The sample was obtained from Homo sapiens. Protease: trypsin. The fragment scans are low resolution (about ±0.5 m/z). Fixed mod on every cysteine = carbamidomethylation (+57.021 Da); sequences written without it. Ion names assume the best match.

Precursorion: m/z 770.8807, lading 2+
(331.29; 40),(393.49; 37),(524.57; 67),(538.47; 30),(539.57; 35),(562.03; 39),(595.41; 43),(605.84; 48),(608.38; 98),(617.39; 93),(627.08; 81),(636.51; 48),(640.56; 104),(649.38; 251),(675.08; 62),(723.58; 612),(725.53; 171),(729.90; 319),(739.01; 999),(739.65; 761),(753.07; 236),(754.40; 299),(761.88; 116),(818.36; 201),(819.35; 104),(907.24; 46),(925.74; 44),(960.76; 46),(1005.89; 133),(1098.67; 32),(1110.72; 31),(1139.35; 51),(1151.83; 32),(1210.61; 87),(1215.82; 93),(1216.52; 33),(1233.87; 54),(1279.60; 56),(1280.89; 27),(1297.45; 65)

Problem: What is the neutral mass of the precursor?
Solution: M = (m/z − 1.00728) × 2 = 1539.747 Da.

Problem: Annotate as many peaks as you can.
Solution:
331.29 → y3
636.51 → y6
723.58 → y7
818.36 → b7
1139.35 → b10
1210.61 → b11
605.84 → b11++
1297.45 → b12
649.38 → b12++
1279.60 → b12-H2O
761.88 → p-H2O++
819.35 → b7 M+1

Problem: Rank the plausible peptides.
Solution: M[Oxidation]RQIASDSPHASPK
Chance of being right: 99%

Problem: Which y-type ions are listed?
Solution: y3, y6 and y7.